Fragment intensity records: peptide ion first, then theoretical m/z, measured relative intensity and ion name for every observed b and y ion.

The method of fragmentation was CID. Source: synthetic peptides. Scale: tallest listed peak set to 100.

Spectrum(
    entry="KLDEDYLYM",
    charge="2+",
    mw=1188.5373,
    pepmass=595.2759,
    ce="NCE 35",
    ions=[(242.186, 1, "b2"), (243.632, 1, "b4(2+)"), (301.145, 1, "b5(2+)"), (313.122, 47, "y2"), (357.213, 2, "b3"), (382.677, 1, "b6(2+)"), (426.206, 3, "y3"), (439.219, 3, "b7(2+)"), (486.256, 3, "b4"), (520.750, 34, "b8(2+)"), (589.269, 1, "y4"), (601.283, 1, "b5"), (704.296, 2, "y5"), (764.346, 9, "b6"), (833.339, 1, "y6"), (877.430, 94, "b7"), (948.366, 1, "y7"), (1040.494, 100, "b8")]
)

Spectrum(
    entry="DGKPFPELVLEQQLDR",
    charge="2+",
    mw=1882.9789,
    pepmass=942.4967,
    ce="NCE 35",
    ions=[(290.146, 1, "y2"), (301.151, 1, "b3"), (398.203, 1, "b4"), (403.230, 2, "y3"), (492.263, 1, "b9(2+)"), (531.289, 2, "y4"), (545.272, 12, "b5"), (557.317, 1, "y9(2+)"), (613.327, 1, "b11(2+)"), (642.325, 3, "b6"), (659.347, 11, "y5"), (670.364, 14, "y11(2+)"), (677.356, 1, "b12(2+)"), (741.385, 1, "b13(2+)"), (743.899, 1, "y12(2+)"), (771.367, 7, "b7"), (788.390, 10, "y6"), (792.425, 21, "y13(2+)"), (855.441, 1, "b15(2+)"), (856.473, 23, "y14(2+)"), (884.983, 100, "y15(2+)"), (901.474, 21, "y7"), (983.520, 10, "b9"), (1000.542, 15, "y8"), (1096.604, 4, "b10"), (1113.626, 11, "y9"), (1225.646, 5, "b11"), (1242.669, 3, "y10"), (1339.722, 56, "y11"), (1353.705, 1, "b12"), (1481.763, 1, "b13"), (1486.790, 5, "y12"), (1583.843, 57, "y13"), (1594.848, 2, "b14"), (1709.875, 7, "b15"), (1711.938, 3, "y14")]
)

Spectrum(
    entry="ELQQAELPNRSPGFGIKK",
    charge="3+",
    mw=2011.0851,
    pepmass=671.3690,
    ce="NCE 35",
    ions=[(223.160, 1, "y4(2+)"), (243.134, 3, "b2"), (275.208, 1, "y2"), (325.205, 2, "y6(2+)"), (371.193, 4, "b3"), (373.732, 4, "y7(2+)"), (388.292, 1, "y3"), (417.248, 2, "y8(2+)"), (445.313, 2, "y4"), (495.298, 2, "y9(2+)"), (499.251, 2, "b4"), (552.320, 38, "y10(2+)"), (570.288, 6, "b5"), (592.382, 5, "y5"), (600.846, 100, "y11(2+)"), (633.826, 4, "b11(2+)"), (649.403, 9, "y6"), (657.388, 64, "y12(2+)"), (682.352, 8, "b12(2+)"), (699.331, 4, "b6"), (710.863, 1, "b13(2+)"), (721.909, 89, "y13(2+)"), (746.456, 10, "y7"), (757.428, 93, "y14(2+)"), (784.397, 1, "b14(2+)"), (812.415, 19, "b7"), (812.908, 19, "b15(2+)"), (821.457, 83, "y15(2+)"), (833.488, 3, "y8"), (869.450, 4, "b16(2+)"), (885.487, 36, "y16(2+)"), (909.468, 1, "b8"), (933.497, 4, "b17(2+)"), (942.029, 1, "y17(2+)"), (989.589, 1, "y9"), (1023.511, 1, "b9"), (1103.632, 1, "y10"), (1179.612, 1, "b10"), (1266.644, 1, "b11"), (1313.769, 1, "y12"), (1420.718, 1, "b13")]
)

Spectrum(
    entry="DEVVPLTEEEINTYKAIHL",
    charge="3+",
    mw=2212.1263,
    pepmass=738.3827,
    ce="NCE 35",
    ions=[(227.145, 1, "y4(2+)"), (245.077, 12, "b2"), (269.161, 1, "y2"), (291.192, 1, "y5(2+)"), (344.145, 19, "b3"), (382.245, 1, "y3"), (423.248, 1, "y7(2+)"), (443.214, 14, "b4"), (453.282, 1, "y4"), (480.269, 1, "y8(2+)"), (540.266, 1, "b5"), (581.377, 1, "y5"), (601.332, 1, "y10(2+)"), (653.350, 1, "b6"), (665.854, 1, "y11(2+)"), (744.440, 1, "y6"), (754.398, 1, "b7"), (780.899, 2, "y13(2+)"), (837.441, 2, "y14(2+)"), (845.488, 1, "y7"), (883.441, 1, "b8"), (885.967, 100, "y15(2+)"), (916.452, 1, "b16(2+)"), (935.501, 65, "y16(2+)"), (959.531, 1, "y8"), (985.036, 58, "y17(2+)"), (1012.483, 1, "b9"), (1041.523, 1, "b18(2+)"), (1049.557, 1, "y18(2+)"), (1072.615, 1, "y9"), (1141.526, 1, "b10"), (1201.658, 1, "y10"), (1254.610, 1, "b11"), (1330.700, 1, "y11"), (1368.653, 1, "b12"), (1632.764, 1, "b14")]
)

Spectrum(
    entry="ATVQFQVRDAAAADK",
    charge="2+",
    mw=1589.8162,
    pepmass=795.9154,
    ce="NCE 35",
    ions=[(262.140, 15, "y2"), (272.160, 1, "b3"), (331.161, 1, "y7(2+)"), (333.177, 22, "y3"), (400.219, 5, "b4"), (404.214, 25, "y4"), (409.212, 1, "y8(2+)"), (465.761, 1, "b8(2+)"), (475.251, 14, "y5"), (522.775, 1, "y10(2+)"), (523.275, 4, "b9(2+)"), (546.288, 48, "y6"), (547.287, 11, "b5"), (558.793, 7, "b10(2+)"), (594.312, 6, "b11(2+)"), (596.309, 12, "y11(2+)"), (629.831, 5, "b12(2+)"), (660.339, 29, "y12(2+)"), (661.315, 14, "y7"), (665.349, 4, "b13(2+)"), (675.346, 3, "b6"), (709.873, 47, "y13(2+)"), (722.863, 4, "b14(2+)"), (760.397, 13, "y14(2+)"), (774.414, 15, "b7"), (817.416, 29, "y8"), (916.485, 25, "y9"), (930.516, 20, "b8"), (1044.543, 23, "y10"), (1045.542, 100, "b9"), (1116.580, 29, "b10"), (1187.617, 50, "b11"), (1191.612, 33, "y11"), (1258.654, 54, "b12"), (1319.670, 8, "y12"), (1329.691, 58, "b13"), (1418.739, 2, "y13"), (1444.718, 64, "b14"), (1519.786, 1, "y14")]
)

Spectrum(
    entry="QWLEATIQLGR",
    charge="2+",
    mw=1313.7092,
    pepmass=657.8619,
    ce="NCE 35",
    ions=[(232.140, 23, "y2"), (315.145, 20, "b2"), (345.224, 34, "y3"), (379.730, 1, "y7(2+)"), (428.229, 20, "b3"), (444.251, 1, "y8(2+)"), (473.283, 92, "y4"), (500.793, 14, "y9(2+)"), (557.272, 11, "b4"), (586.367, 59, "y5"), (593.833, 4, "y10(2+)"), (628.309, 10, "b5"), (687.415, 90, "y6"), (729.357, 6, "b6"), (758.452, 100, "y7"), (842.441, 7, "b7"), (887.495, 78, "y8"), (970.499, 4, "b8"), (1000.579, 61, "y9"), (1083.583, 5, "b9"), (1140.605, 2, "b10"), (1186.658, 2, "y10")]
)

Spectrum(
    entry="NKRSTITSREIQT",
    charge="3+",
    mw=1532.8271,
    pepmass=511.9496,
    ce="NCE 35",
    ions=[(200.127, 1, "b3(2+)"), (243.145, 1, "b2"), (248.124, 1, "y2"), (294.167, 1, "b5(2+)"), (350.709, 7, "b6(2+)"), (361.208, 1, "y3"), (399.246, 1, "b3"), (401.233, 3, "b7(2+)"), (417.719, 1, "y7(2+)"), (474.261, 3, "y8(2+)"), (486.278, 3, "b4"), (490.251, 5, "y4"), (522.799, 1, "b9(2+)"), (524.785, 1, "y9(2+)"), (587.320, 7, "b10(2+)"), (587.326, 7, "b5"), (643.862, 19, "b11(2+)"), (646.352, 2, "y5"), (700.410, 4, "b6"), (707.892, 100, "b12(2+)"), (710.399, 2, "y12(2+)"), (733.384, 3, "y6"), (801.458, 1, "b7"), (834.432, 5, "y7"), (888.490, 1, "b8"), (947.516, 1, "y8"), (1048.563, 1, "y9"), (1135.595, 1, "y10"), (1173.633, 1, "b10")]
)

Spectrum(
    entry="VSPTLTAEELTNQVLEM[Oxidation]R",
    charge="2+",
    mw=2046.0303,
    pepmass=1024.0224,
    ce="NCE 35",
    ions=[(322.154, 12, "y2"), (385.208, 1, "b4"), (451.197, 50, "y3"), (498.292, 6, "b5"), (560.295, 1, "y9(2+)"), (564.281, 69, "y4"), (599.340, 14, "b6"), (624.816, 1, "y10(2+)"), (663.349, 30, "y5"), (670.377, 7, "b7"), (724.856, 2, "y12(2+)"), (775.380, 2, "y13(2+)"), (791.408, 26, "y6"), (799.420, 11, "b8"), (831.922, 1, "y14(2+)"), (882.446, 1, "y15(2+)"), (905.451, 63, "y7"), (928.462, 22, "b9"), (930.972, 100, "y16(2+)"), (974.488, 6, "y17(2+)"), (1006.499, 99, "y8"), (1041.546, 14, "b10"), (1119.583, 39, "y9"), (1142.594, 10, "b11"), (1248.625, 34, "y10"), (1256.637, 10, "b12"), (1377.668, 35, "y11"), (1384.695, 24, "b13"), (1448.705, 25, "y12"), (1483.764, 40, "b14"), (1549.753, 23, "y13"), (1596.848, 28, "b15"), (1662.837, 2, "y14"), (1725.891, 11, "b16"), (1763.884, 1, "y15"), (1860.937, 1, "y16"), (1872.926, 4, "b17")]
)

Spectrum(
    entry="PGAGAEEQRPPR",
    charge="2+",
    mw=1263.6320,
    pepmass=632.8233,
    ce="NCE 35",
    ions=[(226.119, 8, "b3"), (272.172, 5, "y2"), (283.140, 7, "b4"), (354.177, 12, "b5"), (369.224, 86, "y3"), (391.717, 12, "y6(2+)"), (456.238, 3, "y7(2+)"), (483.220, 24, "b6"), (491.757, 6, "y8(2+)"), (497.241, 9, "b10(2+)"), (520.268, 17, "y9(2+)"), (525.326, 9, "y4"), (545.767, 5, "b11(2+)"), (555.786, 31, "y10(2+)"), (584.297, 25, "y11(2+)"), (612.262, 57, "b7"), (653.384, 51, "y5"), (740.321, 10, "b8"), (782.427, 28, "y6"), (896.422, 100, "b9"), (911.469, 4, "y7"), (982.506, 2, "y8"), (993.475, 2, "b10"), (1039.528, 2, "y9"), (1090.528, 6, "b11"), (1110.565, 2, "y10"), (1167.587, 1, "y11")]
)

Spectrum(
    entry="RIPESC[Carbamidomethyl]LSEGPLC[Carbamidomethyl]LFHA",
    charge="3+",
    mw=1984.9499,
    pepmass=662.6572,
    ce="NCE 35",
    ions=[(227.114, 13, "y2"), (244.137, 1, "y4(2+)"), (270.192, 7, "b2"), (292.164, 1, "b5(2+)"), (324.152, 3, "y5(2+)"), (367.245, 1, "b3"), (372.179, 5, "b6(2+)"), (374.182, 18, "y3"), (380.694, 1, "y6(2+)"), (428.721, 11, "b7(2+)"), (429.221, 84, "y7(2+)"), (457.731, 38, "y8(2+)"), (472.237, 36, "b8(2+)"), (487.266, 24, "y4"), (496.288, 7, "b4"), (522.253, 9, "y9(2+)"), (536.758, 35, "b9(2+)"), (565.269, 82, "b10(2+)"), (565.769, 100, "y10(2+)"), (583.320, 4, "b5"), (613.795, 30, "b11(2+)"), (622.311, 9, "y11(2+)"), (647.297, 34, "y5"), (670.337, 4, "b12(2+)"), (702.326, 2, "y12(2+)"), (743.350, 15, "b6"), (745.842, 3, "y13(2+)"), (750.353, 40, "b13(2+)"), (760.381, 7, "y6"), (806.895, 53, "b14(2+)"), (810.363, 1, "y14(2+)"), (856.435, 30, "b7"), (857.434, 97, "y7"), (858.890, 48, "y15(2+)"), (914.455, 71, "y8"), (915.432, 36, "y16(2+)"), (943.467, 12, "b8"), (948.958, 2, "b16(2+)"), (1043.498, 14, "y9"), (1072.509, 19, "b9"), (1129.531, 26, "b10"), (1130.530, 27, "y10"), (1226.583, 1, "b11"), (1243.614, 1, "y11"), (1339.667, 1, "b12"), (1403.645, 1, "y12")]
)

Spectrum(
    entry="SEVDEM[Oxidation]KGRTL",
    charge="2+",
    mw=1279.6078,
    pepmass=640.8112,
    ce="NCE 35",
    ions=[(217.082, 14, "b2"), (233.150, 2, "y2"), (287.687, 1, "y5(2+)"), (316.150, 4, "b3"), (361.205, 2, "y6(2+)"), (389.251, 5, "y3"), (418.179, 1, "b7(2+)"), (425.726, 8, "y7(2+)"), (431.177, 13, "b4"), (446.272, 47, "y4"), (483.240, 21, "y8(2+)"), (524.740, 28, "b9(2+)"), (532.774, 100, "y9(2+)"), (560.220, 5, "b5"), (574.367, 25, "y5"), (575.264, 21, "b10(2+)"), (597.295, 6, "y10(2+)"), (707.255, 3, "b6"), (721.403, 23, "y6"), (835.350, 2, "b7"), (850.445, 25, "y7"), (892.372, 1, "b8"), (965.472, 20, "y8"), (1048.473, 2, "b9"), (1064.541, 7, "y9")]
)

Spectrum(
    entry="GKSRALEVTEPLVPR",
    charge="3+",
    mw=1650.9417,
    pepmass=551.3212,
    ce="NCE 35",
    ions=[(175.119, 1, "y1"), (186.124, 1, "b2"), (215.132, 1, "b4(2+)"), (272.172, 9, "y2"), (273.156, 1, "b3"), (291.192, 36, "y5(2+)"), (307.193, 2, "b6(2+)"), (355.713, 1, "y6(2+)"), (371.240, 11, "y3"), (371.714, 11, "b7(2+)"), (406.237, 2, "y7(2+)"), (421.248, 19, "b8(2+)"), (429.257, 1, "b4"), (455.771, 1, "y8(2+)"), (471.772, 19, "b9(2+)"), (484.324, 9, "y4"), (500.294, 2, "b5"), (520.293, 1, "y9(2+)"), (536.293, 27, "b10(2+)"), (576.835, 1, "y10(2+)"), (581.377, 100, "y5"), (584.820, 3, "b11(2+)"), (612.353, 1, "y11(2+)"), (613.378, 3, "b6"), (641.362, 4, "b12(2+)"), (690.896, 6, "b13(2+)"), (710.420, 13, "y6"), (733.920, 6, "y13(2+)"), (739.422, 1, "b14(2+)"), (742.421, 7, "b7"), (811.467, 12, "y7"), (841.489, 11, "b8"), (910.536, 2, "y8"), (942.537, 3, "b9"), (1039.578, 1, "y9"), (1071.579, 12, "b10"), (1168.632, 1, "b11"), (1281.716, 1, "b12")]
)

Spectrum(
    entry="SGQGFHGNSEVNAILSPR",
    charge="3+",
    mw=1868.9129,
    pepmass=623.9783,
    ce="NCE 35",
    ions=[(175.119, 1, "y1"), (180.106, 1, "y3(2+)"), (236.648, 1, "y4(2+)"), (272.172, 9, "y2"), (273.119, 2, "b3"), (293.190, 1, "y5(2+)"), (307.638, 1, "b6(2+)"), (328.708, 1, "y6(2+)"), (330.141, 1, "b4"), (336.148, 1, "b7(2+)"), (359.204, 52, "y3"), (385.730, 5, "y7(2+)"), (393.170, 1, "b8(2+)"), (435.264, 4, "y8(2+)"), (436.686, 1, "b9(2+)"), (472.288, 100, "y4"), (477.209, 1, "b5"), (501.207, 9, "b10(2+)"), (543.301, 2, "y10(2+)"), (550.741, 23, "b11(2+)"), (585.372, 52, "y5"), (600.323, 6, "y11(2+)"), (607.763, 19, "b12(2+)"), (614.268, 2, "b6"), (643.281, 65, "b13(2+)"), (656.409, 16, "y6"), (671.290, 1, "b7"), (697.363, 1, "y13(2+)"), (699.823, 70, "b14(2+)"), (756.365, 48, "b15(2+)"), (770.452, 27, "y7"), (785.333, 6, "b8"), (799.882, 27, "b16(2+)"), (848.408, 4, "b17(2+)"), (863.437, 2, "y16(2+)"), (869.520, 6, "y8"), (872.365, 5, "b9"), (998.563, 1, "y9"), (1001.407, 7, "b10"), (1085.595, 1, "y10"), (1100.476, 11, "b11"), (1199.638, 1, "y11"), (1214.518, 1, "b12"), (1285.556, 1, "b13"), (1398.640, 1, "b14")]
)